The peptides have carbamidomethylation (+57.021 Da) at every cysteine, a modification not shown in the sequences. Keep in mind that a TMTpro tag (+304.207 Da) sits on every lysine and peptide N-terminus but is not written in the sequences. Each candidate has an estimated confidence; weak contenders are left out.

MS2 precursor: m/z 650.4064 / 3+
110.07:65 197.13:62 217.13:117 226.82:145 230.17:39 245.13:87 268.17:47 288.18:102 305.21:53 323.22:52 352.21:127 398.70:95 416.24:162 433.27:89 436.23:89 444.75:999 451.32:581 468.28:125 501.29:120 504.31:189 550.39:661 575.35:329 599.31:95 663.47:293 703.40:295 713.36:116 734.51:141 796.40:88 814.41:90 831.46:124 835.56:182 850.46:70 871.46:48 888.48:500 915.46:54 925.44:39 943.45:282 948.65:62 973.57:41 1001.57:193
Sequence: QAAQQGIITAIVK [almost certain, 99%]
Mods: only the fixed ones
Monoisotopic mass: 1948.1966 Da
Share of listed intensity explained: 54%
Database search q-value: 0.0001
Measured neutral mass: 1948.197 Da
Stretches of unproven order: none
Peak assignments: y1 451.32; y2 550.39; y3 663.47; y4 734.51; y5 835.56; y6 948.65; b1 433.27; b2 504.31; b3 575.35; b4 703.40; b5 831.46; b6 888.48; b7 1001.57; b6-17 871.46; a7 973.57; cleaved tag 305.21

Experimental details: Digestion was done with trypsin. MS instrument: Orbitrap Fusion Lumos.